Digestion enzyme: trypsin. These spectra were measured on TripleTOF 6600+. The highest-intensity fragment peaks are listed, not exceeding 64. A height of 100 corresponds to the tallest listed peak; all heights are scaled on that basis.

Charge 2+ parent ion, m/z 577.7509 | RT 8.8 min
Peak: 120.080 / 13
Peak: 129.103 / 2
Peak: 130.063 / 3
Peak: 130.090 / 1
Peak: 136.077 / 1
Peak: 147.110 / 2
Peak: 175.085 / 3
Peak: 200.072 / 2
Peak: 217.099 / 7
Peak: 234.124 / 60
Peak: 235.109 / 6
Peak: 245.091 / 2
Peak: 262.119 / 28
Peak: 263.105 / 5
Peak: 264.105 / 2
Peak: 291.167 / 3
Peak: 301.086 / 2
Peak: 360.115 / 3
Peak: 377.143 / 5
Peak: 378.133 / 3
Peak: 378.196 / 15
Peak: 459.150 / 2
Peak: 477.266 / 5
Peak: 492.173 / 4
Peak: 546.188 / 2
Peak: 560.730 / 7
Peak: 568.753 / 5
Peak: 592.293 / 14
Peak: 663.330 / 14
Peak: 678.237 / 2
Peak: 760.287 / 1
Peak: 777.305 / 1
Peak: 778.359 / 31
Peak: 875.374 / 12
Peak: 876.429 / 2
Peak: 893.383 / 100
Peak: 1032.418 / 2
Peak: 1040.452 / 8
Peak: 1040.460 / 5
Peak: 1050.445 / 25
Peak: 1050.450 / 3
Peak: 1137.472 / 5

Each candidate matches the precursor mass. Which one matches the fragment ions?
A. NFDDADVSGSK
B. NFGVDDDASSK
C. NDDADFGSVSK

NFDDADVSGSK, candidate A. Matched b and y ions per candidate: 14 for A, 4 for B and 4 for C.

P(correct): 99%
Labelled peaks: 147.110 y1 | 291.167 y3 | 378.196 y4 | 477.266 y5 | 592.293 y6 | 663.330 y7 | 778.359 y8 | 893.383 y9 | 1040.452 y10 | 262.119 b2 | 377.143 b3 | 492.173 b4 | 678.237 b6 | 777.305 b7 | 129.103 y1-H2O | 875.374 y9-H2O | 245.091 b2-NH3 | 360.115 b3-NH3 | 546.188 b5-NH3 | 234.124 a2 | 235.109 internal-FD-CO | 263.105 internal-FD | 120.080 imm F